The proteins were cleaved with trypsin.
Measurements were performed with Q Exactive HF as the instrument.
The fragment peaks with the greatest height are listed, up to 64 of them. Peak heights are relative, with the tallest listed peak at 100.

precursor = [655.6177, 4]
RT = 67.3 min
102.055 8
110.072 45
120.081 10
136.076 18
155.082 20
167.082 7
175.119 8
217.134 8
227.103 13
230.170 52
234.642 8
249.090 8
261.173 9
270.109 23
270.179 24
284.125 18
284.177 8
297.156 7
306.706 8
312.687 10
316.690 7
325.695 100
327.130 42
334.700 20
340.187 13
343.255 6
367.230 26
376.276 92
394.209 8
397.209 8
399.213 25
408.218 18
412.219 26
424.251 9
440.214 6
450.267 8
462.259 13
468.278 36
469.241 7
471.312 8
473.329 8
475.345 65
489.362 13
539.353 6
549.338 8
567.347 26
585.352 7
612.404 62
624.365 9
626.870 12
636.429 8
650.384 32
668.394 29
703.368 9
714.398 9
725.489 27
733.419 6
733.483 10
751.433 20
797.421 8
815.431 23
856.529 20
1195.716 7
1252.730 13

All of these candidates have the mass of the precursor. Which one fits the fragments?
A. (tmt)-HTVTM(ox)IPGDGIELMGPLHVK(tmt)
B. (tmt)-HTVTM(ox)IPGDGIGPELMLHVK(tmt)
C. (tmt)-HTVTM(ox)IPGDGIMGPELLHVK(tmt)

B. The matched b and y ions number 16 for A, 18 for B and 16 for C.

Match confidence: very strong
Fragment ions: [(376.276, "y1"), (475.345, "y2"), (612.404, "y3"), (306.706, "y3++"), (725.489, "y4"), (856.529, "y5"), (1195.716, "y8"), (1252.730, "y9"), (626.870, "y9++"), (367.230, "b1"), (468.278, "b2"), (234.642, "b2++"), (567.347, "b3"), (284.177, "b3++"), (668.394, "b4"), (334.700, "b4++"), (815.431, "b5"), (408.218, "b5++"), (450.267, "b2-H2O"), (549.338, "b3-H2O"), (650.384, "b4-H2O"), (325.695, "b4-H2O++"), (751.433, "b5-CH4SO"), (797.421, "b5-H2O"), (399.213, "b5-H2O++"), (539.353, "a3"), (155.082, "int. PG"), (227.103, "int. PE"), (249.090, "int. TM(ox)"), (270.109, "int. PGD"), (284.125, "int. GPE"), (327.130, "int. PGDG"), (340.187, "int. PEL"), (397.209, "int. IGPE"), (440.214, "int. PGDGI"), (102.055, "immonium E"), (110.072, "immonium H"), (230.170, "whole tag")]